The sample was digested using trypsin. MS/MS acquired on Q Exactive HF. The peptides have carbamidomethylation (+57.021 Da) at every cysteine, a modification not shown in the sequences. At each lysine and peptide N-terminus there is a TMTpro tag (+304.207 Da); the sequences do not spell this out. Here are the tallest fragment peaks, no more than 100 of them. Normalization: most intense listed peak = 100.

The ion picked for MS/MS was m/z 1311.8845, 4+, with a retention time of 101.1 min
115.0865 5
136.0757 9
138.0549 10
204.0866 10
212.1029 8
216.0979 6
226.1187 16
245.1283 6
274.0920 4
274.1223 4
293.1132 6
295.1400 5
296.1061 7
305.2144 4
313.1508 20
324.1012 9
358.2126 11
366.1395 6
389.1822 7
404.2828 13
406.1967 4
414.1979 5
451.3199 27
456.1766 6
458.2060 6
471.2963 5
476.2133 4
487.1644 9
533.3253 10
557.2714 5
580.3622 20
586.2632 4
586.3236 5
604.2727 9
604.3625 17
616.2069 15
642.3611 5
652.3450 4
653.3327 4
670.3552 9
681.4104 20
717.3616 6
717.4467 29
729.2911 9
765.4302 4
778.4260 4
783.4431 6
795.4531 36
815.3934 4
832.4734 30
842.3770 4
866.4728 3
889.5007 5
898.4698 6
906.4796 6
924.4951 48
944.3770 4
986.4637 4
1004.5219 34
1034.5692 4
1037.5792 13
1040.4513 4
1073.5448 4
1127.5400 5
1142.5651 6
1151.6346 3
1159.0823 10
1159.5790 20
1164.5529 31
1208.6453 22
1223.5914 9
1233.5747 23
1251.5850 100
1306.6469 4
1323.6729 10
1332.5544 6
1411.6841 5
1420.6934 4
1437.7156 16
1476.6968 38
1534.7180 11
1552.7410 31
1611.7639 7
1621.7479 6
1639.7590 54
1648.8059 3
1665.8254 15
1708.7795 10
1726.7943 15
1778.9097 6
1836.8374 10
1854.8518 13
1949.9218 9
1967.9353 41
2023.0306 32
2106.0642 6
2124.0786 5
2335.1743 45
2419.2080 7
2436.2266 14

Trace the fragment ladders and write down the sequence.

The 4+ precursor ion, m/z 1311.8845, has neutral mass 5243.509 Da.

For the y series, read from the C-terminus and start from water plus a proton (19.018):
y1 451.3199: +432.3021 = K(+304.21)
y2 580.3622: +129.0423 = E
y3 681.4104: +101.0482 = T
y4 795.4531: +114.0427 = N
y5 924.4951: +129.0420 = E
y6 1037.5792: +113.0841 = L/I
y8 1208.6453: +171.0661 = a gap that may be G + N (this step gives no order)
y9 1323.6729: +115.0276 = D
y10 1437.7156: +114.0427 = N
y11 1552.7410: +115.0254 = D
y12 1665.8254: +113.0844 = L/I
y13 1778.9097: +113.0843 = L/I
y15 2023.0306: +244.1209 = a gap that may be F + P, or L/I + M (this step gives no order)
y16 2124.0786: +101.0480 = T
y18 2335.1743: +211.0957 = a gap that may be N + P (this step gives no order)
y19 2436.2266: +101.0523 = T
Final y -> MH+: 2808.29 = a stretch that the mass alone does not identify

b series, read from the N-terminus, starting from a proton (1.007):
b1 404.2828: +403.2755 = V with the terminal +304.21
b2 533.3253: +129.0425 = E
b3 604.3625: +71.0372 = A
b4 717.4467: +113.0842 = L/I
b5 832.4734: +115.0267 = D
b6 889.5007: +57.0273 = G
b7 1004.5219: +115.0212 = D
b8 1164.5529: +160.0310 = C(+57.02)
b9 1251.5850: +87.0321 = S
b11 1476.6968: +225.1118 = a gap that may be P + Q (this step gives no order)
b12 1639.7590: +163.0622 = Y
b13 1726.7943: +87.0353 = S
b14 1854.8518: +128.0575 = Q
b15 1967.9353: +113.0835 = L/I

Joining the ladders at b 1967.9353 and y 2436.2266: 841.36 = a stretch that the mass alone does not identify

So far the sequence reads VEALDGDCS<gap 225.1118>YSQL<gap 841.36>T<gap 211.0957>T<gap 244.1209>LLDND<gap 171.0661>LENTEK, with masses in place of the unread parts. Any L could be I.

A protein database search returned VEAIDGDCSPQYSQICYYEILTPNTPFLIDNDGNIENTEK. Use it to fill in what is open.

225.1118 Da is PQ, whose residues add up to 225.111.
841.36 Da is C[Carbamidomethyl]YYEIL, whose residues add up to 841.368.
211.0957 Da is PN, whose residues add up to 211.096.
244.1209 Da is PF, whose residues add up to 244.121.
171.0661 Da is GN, whose residues add up to 171.064.
Peptide mass: 5243.509 Da (calculated).

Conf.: 99%
What each peak is:
* 136.0757 = imm. Y
* 212.1029 = internal PN
* 216.0979 = internal SQ
* 226.1187 = internal PQ
* 245.1283 = internal PF
* 274.1223 = internal IC
* 293.1132 = internal YE
* 295.1400 = internal SPQ-H2O
* 296.1061 = internal CY-CO
* 305.2144 = cleaved tag
* 313.1508 = internal SPQ
* 324.1012 = internal CY
* 358.2126 = internal PFL
* 389.1822 = internal PQY
* 404.2828 = b1
* 406.1967 = internal YEI
* 414.1979 = internal TPNT
* 451.3199 = y1
* 456.1766 = internal YYE
* 471.2963 = internal PFLI
* 476.2133 = internal SPQY
* 487.1644 = internal CYY
* 533.3253 = b2
* 557.2714 = internal PNTPF
* 580.3622 = y2
* 586.3236 = internal PFLID
* 604.2727 = internal PQYSQ
* 604.3625 = b3
* 616.2069 = internal CYYE
* 653.3327 = y9-H2O²⁺
* 670.3552 = internal PNTPFL
* 681.4104 = y3
* 717.3616 = internal PQYSQI
* 717.4467 = b4
* 778.4260 = y4-NH3
* 795.4531 = y4
* 832.4734 = b5
* 889.5007 = b6
* 906.4796 = y5-H2O
* 924.4951 = y5
* 1004.5219 = b7
* 1037.5792 = y6
* 1159.0823 = y18-H2O²⁺
* 1159.5790 = y18-NH3²⁺
* 1164.5529 = b8
* 1208.6453 = y8
* 1223.5914 = a9
* 1233.5747 = b9-H2O
* 1251.5850 = b9
* 1306.6469 = y9-NH3
* 1323.6729 = y9
* 1420.6934 = y10-NH3
* 1437.7156 = y10
* 1476.6968 = b11
* 1534.7180 = y11-H2O
* 1552.7410 = y11
* 1611.7639 = a12
* 1621.7479 = b12-H2O
* 1639.7590 = b12
* 1648.8059 = y12-NH3
* 1665.8254 = y12
* 1708.7795 = b13-H2O
* 1726.7943 = b13
* 1778.9097 = y13
* 1836.8374 = b14-H2O
* 1854.8518 = b14
* 1949.9218 = b15-H2O
* 1967.9353 = b15
* 2023.0306 = y15
* 2106.0642 = y16-H2O
* 2124.0786 = y16
* 2335.1743 = y18
* 2419.2080 = y19-NH3
* 2436.2266 = y19